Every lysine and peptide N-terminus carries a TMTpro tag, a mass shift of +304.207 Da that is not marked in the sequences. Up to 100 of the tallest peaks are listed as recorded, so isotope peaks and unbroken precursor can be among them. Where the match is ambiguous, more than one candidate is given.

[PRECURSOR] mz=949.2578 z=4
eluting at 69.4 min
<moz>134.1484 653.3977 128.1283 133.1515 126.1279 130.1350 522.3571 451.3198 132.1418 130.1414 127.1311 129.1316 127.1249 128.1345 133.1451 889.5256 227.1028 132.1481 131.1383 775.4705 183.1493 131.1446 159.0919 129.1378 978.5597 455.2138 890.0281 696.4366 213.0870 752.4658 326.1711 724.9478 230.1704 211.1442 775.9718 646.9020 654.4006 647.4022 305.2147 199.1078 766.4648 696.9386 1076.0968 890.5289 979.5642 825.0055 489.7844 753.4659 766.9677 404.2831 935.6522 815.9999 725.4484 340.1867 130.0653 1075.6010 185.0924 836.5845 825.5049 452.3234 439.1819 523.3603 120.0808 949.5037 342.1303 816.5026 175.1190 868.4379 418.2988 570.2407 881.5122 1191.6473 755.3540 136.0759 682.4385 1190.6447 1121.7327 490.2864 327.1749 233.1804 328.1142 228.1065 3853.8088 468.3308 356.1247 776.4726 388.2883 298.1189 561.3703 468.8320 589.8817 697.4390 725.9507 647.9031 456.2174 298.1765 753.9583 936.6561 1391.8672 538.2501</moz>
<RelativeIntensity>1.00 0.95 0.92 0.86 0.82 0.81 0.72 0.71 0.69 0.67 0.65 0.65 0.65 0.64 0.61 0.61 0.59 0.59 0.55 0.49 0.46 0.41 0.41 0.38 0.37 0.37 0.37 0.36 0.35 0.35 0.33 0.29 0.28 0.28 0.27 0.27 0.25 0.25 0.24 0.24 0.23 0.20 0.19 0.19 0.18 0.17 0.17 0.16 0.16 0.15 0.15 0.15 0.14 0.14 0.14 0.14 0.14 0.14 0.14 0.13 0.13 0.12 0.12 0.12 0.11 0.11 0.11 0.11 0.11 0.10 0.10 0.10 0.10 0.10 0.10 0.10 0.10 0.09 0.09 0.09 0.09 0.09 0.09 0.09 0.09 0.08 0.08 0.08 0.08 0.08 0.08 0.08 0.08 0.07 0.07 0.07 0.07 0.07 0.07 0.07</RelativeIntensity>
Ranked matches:
1. VKVWGNVGTVEWADPIEDPDPEVMAK - 99%
Modified residues: only the fixed ones
Mass error: -5.2 ppm
Bonds covered: 19 of 25
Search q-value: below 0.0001
Source protein: Heterogeneous nuclear ribonucleoprotein Q (SYNCRIP, O60506)
Position in protein: 311-336
Protein's organism: Homo sapiens
Measured neutral mass: 3793.002 Da
Residues whose order the peaks leave open: W12-D14, P15-D18, P19-D20
Identified fragments: 126.1279 -> reporter ion | 127.1249 -> reporter ion | 127.1311 -> reporter ion | 128.1283 -> reporter ion | 128.1345 -> reporter ion | 129.1316 -> reporter ion | 129.1378 -> reporter ion | 130.1350 -> reporter ion | 130.1414 -> reporter ion | 131.1383 -> reporter ion | 131.1446 -> reporter ion | 132.1418 -> reporter ion | 132.1481 -> reporter ion | 133.1451 -> reporter ion | 133.1515 -> reporter ion | 134.1484 -> reporter ion | 159.0919 -> imm W | 183.1493 -> int. PI-CO | 185.0924 -> int. DP-CO | 199.1078 -> int. PE-CO | 211.1442 -> int. PI | 213.0870 -> int. DP | 227.1028 -> int. PE | 228.1065 -> int. PE+i | 305.2147 -> whole tag | 326.1711 -> int. DPI | 327.1749 -> int. DPI+i | 328.1142 -> int. DPD | 340.1867 -> int. PIE | 342.1303 -> int. EDP | 404.2831 -> b1 | 439.1819 -> int. PDPE | 451.3198 -> y1 | 452.3234 -> y1+i | 455.2138 -> int. DPIE | 456.2174 -> int. DPIE+i | 468.3308 -> b3(2+) | 468.8320 -> b3(2+)+i | 489.7844 -> y6(2+) | 490.2864 -> y6(2+)+i | 522.3571 -> y2 | 523.3603 -> y2+i | 538.2501 -> int. PDPEV | 561.3703 -> b4(2+) | 589.8817 -> b5(2+) | 646.9020 -> b6(2+) | 647.4022 -> b6(2+)+i | 647.9031 -> b6(2+)+2i | 653.3977 -> y3 | 654.4006 -> y3+i | 696.4366 -> b7(2+) | 696.9386 -> b7(2+)+i | 697.4390 -> b7(2+)+2i | 724.9478 -> b8(2+) | 725.4484 -> b8(2+)+i | 725.9507 -> b8(2+)+2i | 752.4658 -> y4 | 753.4659 -> y4+i | 766.4648 -> b9-H2O(2+) | 766.9677 -> b9-H2O(2+)+i | 775.4705 -> b9(2+) | 775.9718 -> b9(2+)+i | 776.4726 -> b9(2+)+2i | 815.9999 -> b10-H2O(2+) | 816.5026 -> b10-H2O(2+)+i | 825.0055 -> b10(2+) | 825.5049 -> b10(2+)+i | 836.5845 -> b2 | 881.5122 -> y5 | 889.5256 -> b11(2+) | 890.0281 -> b11(2+)+i | 890.5289 -> b11(2+)+2i | 935.6522 -> b3 | 936.6561 -> b3+i | 978.5597 -> y6 | 979.5642 -> y6+i | 1075.6010 -> b14(2+) | 1076.0968 -> b14(2+)+i | 1121.7327 -> b4 | 1190.6447 -> y8 | 1191.6473 -> y8+i | 1391.8672 -> b7

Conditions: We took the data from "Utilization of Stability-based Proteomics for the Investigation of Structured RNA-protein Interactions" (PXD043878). The biological source of the sample is Homo sapiens. Recorded for this sample: strain: LNCaP; material: nuclear lysate. Digestion was done with trypsin. Run on Orbitrap Exploris 480, fragmented with HCD.